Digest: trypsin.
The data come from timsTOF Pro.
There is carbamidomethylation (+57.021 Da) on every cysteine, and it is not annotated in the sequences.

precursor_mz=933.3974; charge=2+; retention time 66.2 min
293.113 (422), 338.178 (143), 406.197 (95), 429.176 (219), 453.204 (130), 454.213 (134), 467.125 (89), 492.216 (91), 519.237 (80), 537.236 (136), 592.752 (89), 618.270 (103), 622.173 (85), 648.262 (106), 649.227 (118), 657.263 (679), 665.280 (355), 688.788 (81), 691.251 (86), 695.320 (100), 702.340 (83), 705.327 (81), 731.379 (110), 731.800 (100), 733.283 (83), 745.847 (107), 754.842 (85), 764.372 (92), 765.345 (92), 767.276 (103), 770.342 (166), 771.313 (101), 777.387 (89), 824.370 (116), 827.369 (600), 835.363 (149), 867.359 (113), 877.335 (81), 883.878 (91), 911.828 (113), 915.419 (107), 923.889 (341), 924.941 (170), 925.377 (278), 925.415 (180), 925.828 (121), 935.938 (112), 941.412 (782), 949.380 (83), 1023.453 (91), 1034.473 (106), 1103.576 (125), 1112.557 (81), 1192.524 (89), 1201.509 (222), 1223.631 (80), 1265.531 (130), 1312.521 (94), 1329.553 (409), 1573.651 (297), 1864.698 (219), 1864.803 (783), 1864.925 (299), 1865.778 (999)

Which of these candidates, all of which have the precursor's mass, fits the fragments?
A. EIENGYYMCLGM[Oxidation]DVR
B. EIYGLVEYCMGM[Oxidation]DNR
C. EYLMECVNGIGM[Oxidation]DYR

EYLMECVNGIGM[Oxidation]DYR, choice C. Match counts for b and y ions: 0 for A, 1 for B and 12 for C.

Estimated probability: 0.99
Explained peaks: 1865.78 -> precursor, 941.41 -> y8, 657.26 -> y5, 827.37 -> y7, 293.11 -> b2, 1329.55 -> y11, 665.28 -> y11^2, 925.38 -> b7, 770.34 -> y6, 338.18 -> y2, 537.24 -> b4, 453.20 -> y3, 648.26 -> b5-H2O, 406.20 -> b3, 1312.52 -> y11-NH3, 1023.45 -> y9-NH3